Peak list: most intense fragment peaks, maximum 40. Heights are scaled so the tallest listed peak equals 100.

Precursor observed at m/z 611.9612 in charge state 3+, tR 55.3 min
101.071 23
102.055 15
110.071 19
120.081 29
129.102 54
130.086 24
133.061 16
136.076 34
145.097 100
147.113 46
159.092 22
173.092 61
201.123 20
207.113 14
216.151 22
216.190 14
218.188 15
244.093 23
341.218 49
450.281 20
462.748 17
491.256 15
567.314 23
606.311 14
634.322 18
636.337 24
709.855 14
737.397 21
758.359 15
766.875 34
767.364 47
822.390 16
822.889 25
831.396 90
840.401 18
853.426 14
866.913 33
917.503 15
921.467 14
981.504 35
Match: TAENFRQFCTGEFRK
Conf.: 99%
Modifications: none | Calculated monoisotopic mass: 1832.8628 Da | Mass error: -0.6 ppm | Bonds covered: 8 of 14 | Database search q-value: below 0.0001
Labelled peaks: 145.097 [a2], 831.396 [y13++], 173.092 [b2], 129.102 [y1-H2O], 147.113 [y1], 766.875 [y12++], 866.913 [y14++], 120.081 [F immonium], 822.889 [y13-NH3++], 130.086 [y1-NH3], 101.071 [Q immonium], 244.093 [internal EN], 737.397 [y6], 450.281 [y3], 840.401 [y7], 822.390 [y7-H2O], 102.055 [E immonium], 758.359 [y12-NH3++], 709.855 [y11++]

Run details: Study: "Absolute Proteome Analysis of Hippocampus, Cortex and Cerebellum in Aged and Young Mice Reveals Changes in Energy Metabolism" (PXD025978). The sample is from Mus musculus. Sample conditions: strain: C57BL/10J; extract: SDS lysate, MED FASP LysC and trypsin digest. Proteins were cut into peptides with trypsin. The measurements used Q Exactive HF as the mass spectrometer and HCD for fragmentation.